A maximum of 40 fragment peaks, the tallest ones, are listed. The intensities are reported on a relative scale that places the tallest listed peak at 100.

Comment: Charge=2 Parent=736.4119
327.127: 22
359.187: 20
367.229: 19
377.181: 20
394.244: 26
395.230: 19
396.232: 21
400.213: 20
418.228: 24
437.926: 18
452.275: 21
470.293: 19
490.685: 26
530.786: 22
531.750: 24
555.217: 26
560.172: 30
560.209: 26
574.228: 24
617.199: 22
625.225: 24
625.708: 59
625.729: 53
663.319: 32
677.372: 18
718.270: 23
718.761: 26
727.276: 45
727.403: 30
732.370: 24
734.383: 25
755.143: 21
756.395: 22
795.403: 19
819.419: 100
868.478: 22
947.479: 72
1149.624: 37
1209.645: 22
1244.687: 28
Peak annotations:
y(7) 819.42
y(8) 947.48
y(9) 2+ 530.79
y(11) 1244.69
b(8) 868.48
b(4)-H2O 394.24
b(4)-NH3 395.23
precursor-H2O 2+ 727.40
ID: QVLALQSQLAD[+57.0215]TK, probability 35%
Observed mass: 1470.809 Da

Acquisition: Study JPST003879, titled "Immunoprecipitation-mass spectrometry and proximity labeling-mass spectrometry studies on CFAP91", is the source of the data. Sampled organism(s): Mus musculus. The study asks which proteins interact with or lie close to the radial spoke 3 protein CFAP91 in mouse testis and sperm. Testis lysates from wild-type mice and from Cfap91 knockout mice rescued with a CFAP91-BioID2-3xFLAG transgene were immunoprecipitated with anti-FLAG. Sperm from the same genotypes were biotin-labelled and streptavidin pull-downs were analysed by LC-MS/MS. Conditions of this sample: method: nanoLC-MS/MS, timsTOF Pro. The proteins underwent trypsin digestion.